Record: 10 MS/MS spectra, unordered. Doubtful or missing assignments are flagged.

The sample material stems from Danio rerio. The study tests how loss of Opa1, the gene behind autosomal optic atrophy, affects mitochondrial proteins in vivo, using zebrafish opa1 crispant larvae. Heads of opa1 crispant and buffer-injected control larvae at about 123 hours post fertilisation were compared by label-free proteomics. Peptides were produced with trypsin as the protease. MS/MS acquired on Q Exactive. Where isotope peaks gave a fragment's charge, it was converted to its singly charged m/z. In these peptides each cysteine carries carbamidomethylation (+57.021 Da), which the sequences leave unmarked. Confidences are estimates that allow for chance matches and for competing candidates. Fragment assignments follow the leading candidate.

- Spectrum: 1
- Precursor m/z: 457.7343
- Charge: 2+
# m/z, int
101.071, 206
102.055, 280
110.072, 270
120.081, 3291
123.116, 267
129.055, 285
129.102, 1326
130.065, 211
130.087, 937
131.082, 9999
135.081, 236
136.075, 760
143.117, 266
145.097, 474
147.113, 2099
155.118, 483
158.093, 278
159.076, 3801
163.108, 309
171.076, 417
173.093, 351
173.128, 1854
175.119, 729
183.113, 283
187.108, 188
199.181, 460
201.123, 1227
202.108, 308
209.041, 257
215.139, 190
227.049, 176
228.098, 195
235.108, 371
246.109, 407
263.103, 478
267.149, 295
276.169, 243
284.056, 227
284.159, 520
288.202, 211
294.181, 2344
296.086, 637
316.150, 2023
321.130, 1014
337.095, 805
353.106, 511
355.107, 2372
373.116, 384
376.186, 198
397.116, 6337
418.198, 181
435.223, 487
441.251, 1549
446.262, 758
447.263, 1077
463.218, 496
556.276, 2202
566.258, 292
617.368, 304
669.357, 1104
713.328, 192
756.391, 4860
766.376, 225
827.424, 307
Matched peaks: 147.113 [y1] | 294.181 [y2] | 441.251 [y3] | 556.276 [y4] | 669.357 [y5] | 756.391 [y6] | 827.424 [y7] | 159.076 [b2] | 246.109 [b3] | 129.102 [y1-H2O] | 130.087 [y1-NH3] | 276.169 [y2-H2O] | 228.098 [b3-H2O] | 131.082 [a2] | 173.128 [int(SL-CO)] | 183.113 [int(SL-H2O)] | 201.123 [int(SL)] | 235.108 [int(DF-CO)] | 263.103 [int(DF)] | 316.150 [int(SLD)] | 376.186 [int(LDF)] | 463.218 [int(SLDF)] | 120.081 [immonium F]
Suggested sequence: SASLDFFK
Probability correct: 99%
Observed mass: 913.454 Da

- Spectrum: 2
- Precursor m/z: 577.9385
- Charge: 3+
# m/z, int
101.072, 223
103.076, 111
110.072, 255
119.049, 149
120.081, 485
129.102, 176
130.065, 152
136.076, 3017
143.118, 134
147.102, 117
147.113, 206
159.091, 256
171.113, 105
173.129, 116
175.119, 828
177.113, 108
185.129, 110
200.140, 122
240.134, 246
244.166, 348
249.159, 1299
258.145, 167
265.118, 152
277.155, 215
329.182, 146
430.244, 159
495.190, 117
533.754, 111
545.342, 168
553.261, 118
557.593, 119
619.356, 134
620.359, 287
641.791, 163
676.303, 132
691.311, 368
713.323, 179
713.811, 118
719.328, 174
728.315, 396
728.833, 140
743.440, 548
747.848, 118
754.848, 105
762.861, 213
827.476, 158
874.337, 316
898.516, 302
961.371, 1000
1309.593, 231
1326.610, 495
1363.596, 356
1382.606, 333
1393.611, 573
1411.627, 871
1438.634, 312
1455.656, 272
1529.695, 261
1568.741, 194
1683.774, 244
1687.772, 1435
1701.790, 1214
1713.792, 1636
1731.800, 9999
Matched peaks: 147.113 [y1] | 1326.610 [y11] | 1455.656 [y12] | 1568.741 [y13] | 277.155 [b2] | 129.102 [y1-H2O] | 1309.593 [y11-NH3] | 1438.634 [y12-NH3] | 719.328 [y12-H2O 2+] | 249.159 [a2] | 1731.800 [precursor] | 136.076 [immonium Y]
Suggested sequence: YLEDVM(ox)KVAVCCTK
Probability correct: 80%
Observed mass: 1730.794 Da

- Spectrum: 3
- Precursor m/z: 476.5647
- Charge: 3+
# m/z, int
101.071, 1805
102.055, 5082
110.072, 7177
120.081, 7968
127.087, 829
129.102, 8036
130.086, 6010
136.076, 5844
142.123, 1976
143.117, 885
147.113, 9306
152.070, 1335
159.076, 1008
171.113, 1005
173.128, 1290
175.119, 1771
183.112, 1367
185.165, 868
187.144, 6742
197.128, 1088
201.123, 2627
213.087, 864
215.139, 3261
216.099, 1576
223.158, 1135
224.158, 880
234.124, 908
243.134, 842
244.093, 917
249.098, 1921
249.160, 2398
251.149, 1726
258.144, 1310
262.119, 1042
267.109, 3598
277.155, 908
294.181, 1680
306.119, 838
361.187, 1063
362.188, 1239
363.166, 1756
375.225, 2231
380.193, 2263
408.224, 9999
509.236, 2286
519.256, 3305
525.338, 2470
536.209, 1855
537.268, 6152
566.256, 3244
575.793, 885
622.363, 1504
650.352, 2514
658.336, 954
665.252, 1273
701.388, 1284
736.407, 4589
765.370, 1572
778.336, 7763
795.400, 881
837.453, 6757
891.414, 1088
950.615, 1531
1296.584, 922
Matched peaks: 147.113 [y1] | 294.181 [y2] | 408.224 [y4] | 537.268 [y5] | 650.352 [y6] | 765.370 [y7] | 243.134 [b2] | 380.193 [b3] | 509.236 [b4] | 566.256 [b5] | 778.336 [b7] | 891.414 [b8] | 129.102 [y1-H2O] | 130.086 [y1-NH3] | 277.155 [y2-NH3] | 519.256 [y5-H2O] | 1296.584 [y12-H2O] | 215.139 [a2] | 213.087 [int(PD)] | 244.093 [int(EGG)] | 249.098 [int(EH-H2O)] | 262.119 [int(GGF)] | 267.109 [int(EH)] | 102.055 [immonium E] | 110.072 [immonium H] | 120.081 [immonium F]
Suggested sequence: IEHEGPDLEGGFK
Probability correct: 99%
Observed mass: 1426.672 Da

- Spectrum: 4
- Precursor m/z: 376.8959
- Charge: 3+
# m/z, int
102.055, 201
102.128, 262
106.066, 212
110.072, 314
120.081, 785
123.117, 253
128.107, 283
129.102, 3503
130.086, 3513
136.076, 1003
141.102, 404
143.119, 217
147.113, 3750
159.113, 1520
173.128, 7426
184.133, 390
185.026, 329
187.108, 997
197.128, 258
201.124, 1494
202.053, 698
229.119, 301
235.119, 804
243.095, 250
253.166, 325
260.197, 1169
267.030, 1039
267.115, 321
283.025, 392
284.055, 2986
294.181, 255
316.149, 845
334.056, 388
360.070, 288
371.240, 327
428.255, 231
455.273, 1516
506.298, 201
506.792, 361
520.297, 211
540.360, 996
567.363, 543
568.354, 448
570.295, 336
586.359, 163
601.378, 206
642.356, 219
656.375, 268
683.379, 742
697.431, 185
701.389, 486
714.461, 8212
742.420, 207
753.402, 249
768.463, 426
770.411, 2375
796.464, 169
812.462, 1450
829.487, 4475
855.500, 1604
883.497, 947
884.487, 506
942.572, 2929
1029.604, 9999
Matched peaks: 147.113 [y1] | 260.197 [y2] | 601.378 [y5] | 714.461 [y6] | 829.487 [y7] | 942.572 [y8] | 1029.604 [y9] | 187.108 [b2] | 129.102 [y1-H2O] | 130.086 [y1-NH3] | 697.431 [y6-NH3] | 812.462 [y7-NH3] | 506.298 [y9-H2O 2+] | 506.792 [y9-NH3 2+] | 159.113 [a2] | 173.128 [int(SL-CO)] | 201.124 [int(SL)] | 229.119 [int(LD)] | 316.149 [int(SLD)] | 455.273 [int(LRAN)]
Suggested sequence: VSLDLRANLK
Probability correct: 99%
Observed mass: 1127.666 Da

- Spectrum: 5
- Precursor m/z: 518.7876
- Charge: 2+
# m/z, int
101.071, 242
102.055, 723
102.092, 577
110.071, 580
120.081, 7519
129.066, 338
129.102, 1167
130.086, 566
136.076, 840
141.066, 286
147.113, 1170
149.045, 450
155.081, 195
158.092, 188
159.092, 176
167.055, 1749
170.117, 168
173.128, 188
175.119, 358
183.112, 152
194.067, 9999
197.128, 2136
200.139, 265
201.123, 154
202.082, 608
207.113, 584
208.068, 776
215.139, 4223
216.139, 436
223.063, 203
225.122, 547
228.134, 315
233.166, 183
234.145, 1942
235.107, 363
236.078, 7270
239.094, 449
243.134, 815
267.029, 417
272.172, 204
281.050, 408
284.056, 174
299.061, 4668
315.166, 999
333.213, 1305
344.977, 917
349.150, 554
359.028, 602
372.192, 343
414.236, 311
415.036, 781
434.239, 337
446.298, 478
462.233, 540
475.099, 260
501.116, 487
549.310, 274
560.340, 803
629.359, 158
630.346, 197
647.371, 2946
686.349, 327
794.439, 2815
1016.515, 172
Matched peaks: 147.113 [y1] | 234.145 [y2] | 333.213 [y3] | 446.298 [y4] | 560.340 [y5] | 647.371 [y6] | 794.439 [y7] | 243.134 [b2] | 129.102 [y1-H2O] | 130.086 [y1-NH3] | 629.359 [y6-H2O] | 630.346 [y6-NH3] | 225.122 [b2-H2O] | 372.192 [b3-H2O] | 686.349 [b6-H2O] | 102.055 [a1] | 215.139 [a2] | 315.166 [int(SNI)] | 349.150 [int(FSN)] | 414.236 [int(SNIV)] | 462.233 [int(LFSN)] | 120.081 [immonium F]
Suggested sequence: ELFSNIVSK
Probability correct: 99%
Observed mass: 1035.561 Da

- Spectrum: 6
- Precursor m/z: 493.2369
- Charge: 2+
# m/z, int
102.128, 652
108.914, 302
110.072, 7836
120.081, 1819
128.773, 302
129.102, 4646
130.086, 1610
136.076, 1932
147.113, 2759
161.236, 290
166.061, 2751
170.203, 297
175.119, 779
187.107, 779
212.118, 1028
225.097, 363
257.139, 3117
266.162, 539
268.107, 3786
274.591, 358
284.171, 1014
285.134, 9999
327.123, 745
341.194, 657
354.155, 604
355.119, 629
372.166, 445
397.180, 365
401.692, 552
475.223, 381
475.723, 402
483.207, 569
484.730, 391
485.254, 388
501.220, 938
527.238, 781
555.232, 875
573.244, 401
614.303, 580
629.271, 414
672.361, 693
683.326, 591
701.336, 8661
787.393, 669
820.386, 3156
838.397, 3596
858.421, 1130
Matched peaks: 147.113 [y1] | 284.171 [y2] | 341.194 [y3] | 501.220 [y4] | 614.303 [y5] | 701.336 [y6] | 838.397 [y7] | 285.134 [b2] | 372.166 [b3] | 485.254 [b4] | 129.102 [y1-H2O] | 130.086 [y1-NH3] | 266.162 [y2-H2O] | 683.326 [y6-H2O] | 820.386 [y7-H2O] | 354.155 [b3-H2O] | 257.139 [a2] | 484.730 [precursor-NH3 2+] | 225.097 [int(HS)] | 355.119 [int(CGH)] | 110.072 [immonium H] | 120.081 [immonium F]
Suggested sequence: FHSICGHK
Probability correct: 99%
Observed mass: 984.459 Da

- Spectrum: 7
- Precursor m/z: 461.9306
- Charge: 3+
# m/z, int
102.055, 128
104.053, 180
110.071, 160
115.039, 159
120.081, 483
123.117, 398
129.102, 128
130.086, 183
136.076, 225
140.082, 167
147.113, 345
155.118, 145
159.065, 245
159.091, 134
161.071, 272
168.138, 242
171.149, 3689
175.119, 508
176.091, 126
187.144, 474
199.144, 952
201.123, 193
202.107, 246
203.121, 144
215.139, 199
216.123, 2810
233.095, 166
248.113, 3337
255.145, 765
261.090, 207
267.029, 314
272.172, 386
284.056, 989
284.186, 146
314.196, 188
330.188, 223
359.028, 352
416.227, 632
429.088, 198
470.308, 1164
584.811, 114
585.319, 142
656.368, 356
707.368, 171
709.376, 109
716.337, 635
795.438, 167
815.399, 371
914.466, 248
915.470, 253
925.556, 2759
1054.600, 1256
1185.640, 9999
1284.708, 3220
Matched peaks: 175.119 [y1] | 272.172 [y2] | 470.308 [y4] | 656.368 [y6] | 925.556 [y8] | 1054.600 [y9] | 1185.640 [y10] | 1284.708 [y11] | 199.144 [b2] | 330.188 [b3] | 255.145 [y2-NH3] | 584.811 [y10-NH3 2+] | 171.149 [a2] | 233.095 [int(ME-CO)] | 261.090 [int(ME)] | 102.055 [immonium E] | 104.053 [immonium M]
Suggested sequence: VVMELRADVVPR
Probability correct: 99%
Observed mass: 1382.770 Da

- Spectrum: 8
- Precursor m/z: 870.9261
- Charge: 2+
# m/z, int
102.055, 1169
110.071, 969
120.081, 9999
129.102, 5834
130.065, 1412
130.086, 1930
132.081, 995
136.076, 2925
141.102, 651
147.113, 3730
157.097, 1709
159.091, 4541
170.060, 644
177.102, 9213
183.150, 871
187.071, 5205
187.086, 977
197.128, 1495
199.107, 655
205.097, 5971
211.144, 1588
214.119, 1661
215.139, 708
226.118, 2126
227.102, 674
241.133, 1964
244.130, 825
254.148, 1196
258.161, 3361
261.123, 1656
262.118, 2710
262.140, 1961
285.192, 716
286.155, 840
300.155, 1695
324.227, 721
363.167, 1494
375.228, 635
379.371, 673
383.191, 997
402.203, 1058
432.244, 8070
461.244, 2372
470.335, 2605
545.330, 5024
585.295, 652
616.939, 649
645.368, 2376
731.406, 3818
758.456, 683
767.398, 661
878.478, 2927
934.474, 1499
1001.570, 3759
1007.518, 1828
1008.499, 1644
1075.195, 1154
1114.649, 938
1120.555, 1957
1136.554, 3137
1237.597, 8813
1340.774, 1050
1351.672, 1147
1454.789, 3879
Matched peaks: 147.113 [y1] | 262.140 [y2] | 375.228 [y3] | 432.244 [y4] | 545.330 [y5] | 731.406 [y6] | 878.478 [y7] | 1007.518 [y8] | 1136.554 [y9] | 1237.597 [y10] | 205.097 [b2] | 262.118 [b3] | 129.102 [y1-H2O] | 130.086 [y1-NH3] | 244.130 [y2-H2O] | 187.086 [b2-H2O] | 177.102 [a2] | 187.071 [int(GE)] | 197.128 [int(LT-H2O)] | 215.139 [int(LT)] | 300.155 [int(GEL)] | 102.055 [immonium E] | 120.081 [immonium F] | 159.091 [immonium W]
Suggested sequence: GFGELTEEFWLGLDK
Probability correct: 99%
Observed mass: 1739.838 Da

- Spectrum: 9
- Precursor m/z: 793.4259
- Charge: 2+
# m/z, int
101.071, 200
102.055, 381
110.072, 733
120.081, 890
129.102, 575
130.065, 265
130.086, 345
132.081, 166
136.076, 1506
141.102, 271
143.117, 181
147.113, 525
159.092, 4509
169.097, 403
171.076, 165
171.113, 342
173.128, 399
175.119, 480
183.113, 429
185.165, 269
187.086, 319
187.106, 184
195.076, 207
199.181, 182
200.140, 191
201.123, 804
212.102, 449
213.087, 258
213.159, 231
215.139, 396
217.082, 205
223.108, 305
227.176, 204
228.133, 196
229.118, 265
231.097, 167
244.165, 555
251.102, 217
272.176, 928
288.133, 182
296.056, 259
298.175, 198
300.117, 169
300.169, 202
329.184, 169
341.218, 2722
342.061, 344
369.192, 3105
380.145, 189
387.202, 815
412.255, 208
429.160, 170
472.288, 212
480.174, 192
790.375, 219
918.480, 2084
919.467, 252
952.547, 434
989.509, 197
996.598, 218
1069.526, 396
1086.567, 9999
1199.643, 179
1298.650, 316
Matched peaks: 175.119 [y1] | 918.480 [y8] | 989.509 [y9] | 1086.567 [y10] | 1199.643 [y11] | 201.123 [b2] | 387.202 [b3] | 183.113 [b2-H2O] | 369.192 [b3-H2O] | 919.467 [b9-NH3] | 173.128 [a2] | 141.102 [int(PA-CO)] | 169.097 [int(PA)] | 272.176 [int(WI-CO)] | 288.133 [int(TW)] | 300.169 [int(WI)] | 136.076 [immonium Y] | 159.092 [immonium W]
Suggested sequence: VTWIPAPGNVVNYR
Probability correct: 90%
Observed mass: 1584.837 Da

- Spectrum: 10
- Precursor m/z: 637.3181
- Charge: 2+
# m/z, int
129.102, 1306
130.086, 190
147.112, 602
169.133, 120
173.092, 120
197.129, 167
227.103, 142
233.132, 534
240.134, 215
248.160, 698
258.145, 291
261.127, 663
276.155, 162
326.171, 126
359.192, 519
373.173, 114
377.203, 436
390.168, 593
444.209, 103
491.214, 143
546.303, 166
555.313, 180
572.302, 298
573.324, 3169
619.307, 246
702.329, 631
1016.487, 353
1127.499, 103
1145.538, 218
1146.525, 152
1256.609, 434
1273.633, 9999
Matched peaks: 147.112 [y1] | 276.155 [y2] | 702.329 [y6] | 1016.487 [y9] | 1145.538 [y10] | 258.145 [b2] | 373.173 [b3] | 444.209 [b4] | 572.302 [b5] | 129.102 [y1-H2O] | 130.086 [y1-NH3] | 240.134 [b2-H2O] | 1273.633 [precursor]
Suggested sequence: KEDAKPEAEEK
Probability correct: 90%
Observed mass: 1272.622 Da